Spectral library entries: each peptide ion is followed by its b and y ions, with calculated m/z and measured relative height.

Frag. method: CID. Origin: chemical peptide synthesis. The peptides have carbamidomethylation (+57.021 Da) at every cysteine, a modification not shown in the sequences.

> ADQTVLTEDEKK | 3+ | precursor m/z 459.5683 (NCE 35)
[187.071, 22] [b2]
[275.208, 6] [y2]
[315.130, 4] [b3]
[375.187, 6] [y6++]
[404.250, 1] [y3]
[416.178, 3] [b4]
[431.729, 14] [y7++]
[481.264, 12] [y8++]
[515.246, 3] [b5]
[519.277, 2] [y4]
[531.787, 40] [y9++]
[595.817, 100] [y10++]
[628.330, 2] [b6]
[648.320, 2] [y5]
[653.330, 56] [y11++]
[749.368, 3] [y6]
[862.452, 1] [y7]

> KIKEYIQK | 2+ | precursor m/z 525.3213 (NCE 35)
[242.186, 12] [b2]
[275.171, 9] [y2]
[370.281, 12] [b3]
[388.255, 3] [y3]
[404.732, 34] [y6++]
[452.269, 25] [b7++]
[461.274, 22] [y7++]
[499.324, 16] [b4]
[551.319, 22] [y4]
[662.387, 12] [b5]
[680.361, 22] [y5]
[775.471, 25] [b6]
[808.456, 62] [y6]
[903.530, 38] [b7]
[921.540, 100] [y7]

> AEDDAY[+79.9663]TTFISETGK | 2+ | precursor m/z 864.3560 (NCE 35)
[305.182, 11] [y3]
[316.114, 5] [b3]
[431.141, 7] [b4]
[434.225, 8] [y4]
[441.732, 2] [y8++]
[502.178, 12] [b5]
[521.257, 100] [y5]
[613.771, 1] [y10++]
[634.341, 55] [y6]
[649.289, 4] [y11++]
[706.803, 4] [y12++]
[745.208, 28] [b6]
[764.316, 29] [y13++]
[781.409, 36] [y7]
[828.837, 17] [y14++]
[846.255, 86] [b7]
[882.457, 27] [y8]
[947.303, 14] [b8]
[983.504, 64] [y9]
[1094.371, 19] [b9]
[1207.455, 45] [b10]
[1226.534, 50] [y10]
[1294.488, 4] [b11]
[1297.571, 22] [y11]
[1412.598, 13] [y12]
[1423.530, 3] [b12]
[1524.578, 4] [b13]
[1527.625, 6] [y13]
[1581.599, 3] [b14]